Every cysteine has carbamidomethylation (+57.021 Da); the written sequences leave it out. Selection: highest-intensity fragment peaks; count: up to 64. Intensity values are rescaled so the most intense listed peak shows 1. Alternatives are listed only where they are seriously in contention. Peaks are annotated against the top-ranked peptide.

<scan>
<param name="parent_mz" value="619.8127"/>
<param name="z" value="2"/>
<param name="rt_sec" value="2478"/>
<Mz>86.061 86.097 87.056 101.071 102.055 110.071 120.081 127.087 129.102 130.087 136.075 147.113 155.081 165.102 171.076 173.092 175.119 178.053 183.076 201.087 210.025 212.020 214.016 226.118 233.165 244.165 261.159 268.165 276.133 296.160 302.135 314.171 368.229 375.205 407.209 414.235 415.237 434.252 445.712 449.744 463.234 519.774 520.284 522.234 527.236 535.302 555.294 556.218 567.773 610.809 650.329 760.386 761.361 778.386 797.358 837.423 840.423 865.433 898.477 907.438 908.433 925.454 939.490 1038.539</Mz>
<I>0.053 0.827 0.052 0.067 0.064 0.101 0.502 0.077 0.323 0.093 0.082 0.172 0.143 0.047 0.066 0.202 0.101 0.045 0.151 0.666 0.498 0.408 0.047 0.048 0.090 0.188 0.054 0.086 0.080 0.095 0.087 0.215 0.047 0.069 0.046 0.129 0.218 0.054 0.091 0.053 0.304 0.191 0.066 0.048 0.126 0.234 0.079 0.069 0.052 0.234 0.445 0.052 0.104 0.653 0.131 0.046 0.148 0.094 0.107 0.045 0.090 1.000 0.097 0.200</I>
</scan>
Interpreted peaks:
y1 +K	147.113
y3 +MR	434.252
y4 +T	535.302
y5 +D	650.329
y6 +Q	778.386
y7 +F	925.454
y7²⁺	463.234
y8 +I	1038.539
y8²⁺	519.774
y9²⁺ +A	555.294
b2 +EA	201.087
b3 +I	314.171
y1-H2O	129.102
y1-NH3	130.087
y6-NH3	761.361
y7-H2O	907.438
y7-NH3	908.433
b2-H2O	183.076
b3-H2O	296.160
a1	102.055
a2	173.092
prec-H2O²⁺	610.809
int(IF-CO)	233.165
int(IF)	261.159
int(FQ)	276.133
imm L/I	86.097
imm Q	101.071
imm F	120.081
Ranked matches:
- EAIFQDTMRK (very strong, 99%)
PTMs: none
Elemental formula: C53H87N15O17S
Monoisotopic mass: 1237.6125 Da
Error: -1.3 ppm
Explained intensity: 65%
Bond coverage: 8 of 9
Neutral mass: 1237.611 Da
Order not shown by the fragments: M8-R9

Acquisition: The sample under study is from Homo sapiens. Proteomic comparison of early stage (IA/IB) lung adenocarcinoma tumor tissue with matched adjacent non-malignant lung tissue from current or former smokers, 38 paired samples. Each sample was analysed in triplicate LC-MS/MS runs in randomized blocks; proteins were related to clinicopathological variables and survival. Sample details: material: lung tissue; clinical group: lung adenocarcinoma tumor; method: nanoLC-MS/MS, Q Exactive Plus, data-dependent, label-free. Proteins were cut into peptides with trypsin. Fragmentation type: HCD.